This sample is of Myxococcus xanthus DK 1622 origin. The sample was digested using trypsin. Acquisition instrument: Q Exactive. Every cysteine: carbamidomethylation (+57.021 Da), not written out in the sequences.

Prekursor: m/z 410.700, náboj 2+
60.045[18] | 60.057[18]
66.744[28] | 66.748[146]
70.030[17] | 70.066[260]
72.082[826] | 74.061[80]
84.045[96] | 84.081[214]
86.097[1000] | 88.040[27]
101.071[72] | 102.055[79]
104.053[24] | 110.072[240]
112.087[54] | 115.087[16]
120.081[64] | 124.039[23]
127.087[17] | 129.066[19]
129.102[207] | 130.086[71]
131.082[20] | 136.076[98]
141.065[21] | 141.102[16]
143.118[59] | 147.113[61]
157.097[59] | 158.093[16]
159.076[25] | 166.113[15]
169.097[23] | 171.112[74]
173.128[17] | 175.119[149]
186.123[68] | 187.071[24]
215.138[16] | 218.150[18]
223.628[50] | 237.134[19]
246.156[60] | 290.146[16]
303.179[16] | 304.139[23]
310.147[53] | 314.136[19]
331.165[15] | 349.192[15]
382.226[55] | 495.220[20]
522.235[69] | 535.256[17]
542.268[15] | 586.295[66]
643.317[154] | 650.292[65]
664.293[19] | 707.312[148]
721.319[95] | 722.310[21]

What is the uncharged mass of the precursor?
A neutral mass of 819.385 Da follows from (m/z − 1.00728) × 2.

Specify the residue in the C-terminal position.
R = arginine.

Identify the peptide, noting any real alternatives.
LGGAEM[Oxidation]AR (90%)

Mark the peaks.
84.045	imm E-H2O
86.097	imm L/I
102.055	imm E
104.053	imm M
112.087	imm R-NH3
143.118	a2
158.093	y1-NH3
171.112	b2
175.119	y1
246.156	y2
522.235	y4
586.295	y6-CH4SO
643.317	y7-CH4SO
650.292	y6
707.312	y7

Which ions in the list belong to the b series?
b2.

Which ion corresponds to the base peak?
That peak, m/z 86.097, is imm L/I: the immonium ion of leucine or isoleucine.

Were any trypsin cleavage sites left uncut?
No missed cleavages.

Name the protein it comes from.
Small ribosomal subunit protein uS3 (rpsC, Q1D769), residues 156 to 163.